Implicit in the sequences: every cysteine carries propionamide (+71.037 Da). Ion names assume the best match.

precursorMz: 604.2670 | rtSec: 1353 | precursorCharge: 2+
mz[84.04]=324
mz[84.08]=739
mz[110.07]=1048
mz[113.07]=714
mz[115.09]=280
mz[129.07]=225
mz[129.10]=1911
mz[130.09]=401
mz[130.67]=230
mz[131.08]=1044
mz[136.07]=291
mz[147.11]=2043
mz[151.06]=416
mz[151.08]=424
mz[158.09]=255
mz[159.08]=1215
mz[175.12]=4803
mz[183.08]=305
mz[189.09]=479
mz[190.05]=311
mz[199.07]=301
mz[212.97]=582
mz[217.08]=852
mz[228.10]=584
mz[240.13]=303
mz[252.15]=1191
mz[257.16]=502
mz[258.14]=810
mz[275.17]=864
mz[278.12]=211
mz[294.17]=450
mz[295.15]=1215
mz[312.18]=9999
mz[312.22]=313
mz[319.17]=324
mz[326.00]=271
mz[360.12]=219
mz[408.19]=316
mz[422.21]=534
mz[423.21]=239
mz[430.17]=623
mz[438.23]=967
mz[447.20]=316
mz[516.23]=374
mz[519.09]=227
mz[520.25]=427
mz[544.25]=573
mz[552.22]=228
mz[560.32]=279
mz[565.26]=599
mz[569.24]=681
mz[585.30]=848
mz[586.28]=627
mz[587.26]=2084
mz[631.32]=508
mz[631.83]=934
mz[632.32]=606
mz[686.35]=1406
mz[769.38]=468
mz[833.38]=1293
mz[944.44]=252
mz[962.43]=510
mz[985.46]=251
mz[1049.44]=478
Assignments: y1 +K at 147.11, y2 +Q at 275.17, y3 +Y at 438.23, y4 +F at 585.30, y5 +T at 686.35, y6 +M[Oxidation] at 833.38, y7 +E at 962.43, b2 +AS at 159.08, y1-H2O at 129.10, y1-NH3 at 130.09, y2-H2O at 257.16, y2-NH3 at 258.14, y6-CH4SO at 769.38, y6-H2O++ at 408.19, y8-CH4SO at 985.46, y8-H2O++ at 516.23, b3-H2O at 228.10, a2 at 131.08, immonium E-H2O at 84.04, immonium K-NH3 at 84.08, immonium Y at 136.07
Match: ASSEM[Oxidation]TFYQK (very strong)
PTMs: oxidation on M5; Bond coverage: 8 of 9; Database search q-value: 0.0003; Protein's organism: Bos taurus

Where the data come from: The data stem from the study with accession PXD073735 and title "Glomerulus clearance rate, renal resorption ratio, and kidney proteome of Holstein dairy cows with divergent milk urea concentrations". Organism(s): Bos taurus. Experimental condition: strain: German Holstein; material: kidney cortex and medulla; medium: total mixed ration, 15% crude protein. The digest was prepared with trypsin. Acquisition was done on Q Exactive HF.